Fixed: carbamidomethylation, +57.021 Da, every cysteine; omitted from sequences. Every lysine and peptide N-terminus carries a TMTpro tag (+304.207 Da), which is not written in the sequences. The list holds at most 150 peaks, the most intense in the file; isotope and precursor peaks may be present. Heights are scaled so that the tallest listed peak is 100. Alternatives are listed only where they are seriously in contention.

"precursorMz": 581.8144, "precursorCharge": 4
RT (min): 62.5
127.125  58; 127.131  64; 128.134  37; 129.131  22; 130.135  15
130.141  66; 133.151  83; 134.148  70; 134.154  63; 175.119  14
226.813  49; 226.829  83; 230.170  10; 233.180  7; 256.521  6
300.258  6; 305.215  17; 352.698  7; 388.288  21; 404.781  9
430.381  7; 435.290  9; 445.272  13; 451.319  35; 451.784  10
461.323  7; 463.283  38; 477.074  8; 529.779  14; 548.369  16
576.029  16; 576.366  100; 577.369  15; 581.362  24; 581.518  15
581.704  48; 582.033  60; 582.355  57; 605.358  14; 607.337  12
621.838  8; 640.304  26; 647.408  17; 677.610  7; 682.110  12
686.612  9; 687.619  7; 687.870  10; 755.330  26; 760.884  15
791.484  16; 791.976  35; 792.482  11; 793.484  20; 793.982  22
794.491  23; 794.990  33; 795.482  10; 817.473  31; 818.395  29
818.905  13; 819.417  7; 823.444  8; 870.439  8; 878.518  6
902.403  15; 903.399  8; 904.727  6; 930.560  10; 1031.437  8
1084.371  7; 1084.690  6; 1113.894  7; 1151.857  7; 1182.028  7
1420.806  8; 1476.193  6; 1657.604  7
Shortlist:
#1 GTLIDGKEFDNSYTR, 0.99
Monoisotopic mass: 2323.2305 Da | Explained intensity: 50% | Bonds covered: 9 of 14 | Observed mass: 2323.228 Da
Peak assignments: 127.125 (reporter), 127.131 (reporter), 128.134 (reporter), 129.131 (reporter), 130.135 (reporter), 130.141 (reporter), 133.151 (reporter), 134.148 (reporter), 134.154 (reporter), 175.119 (y1), 305.215 (whole tag), 435.290 (a2), 445.272 (b2-H2O), 463.283 (b2), 548.369 (a3), 576.366 (b3), 577.369 (b3 isotope), 605.358 (int DGK), 640.304 (y5), 647.408 (b7++), 755.330 (y6), 760.884 (y10++), 818.395 (y11++), 902.403 (y7), 903.399 (y7 isotope), 1031.437 (y8)

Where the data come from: Digestion protease: trypsin. MS instrument: Orbitrap Fusion Lumos.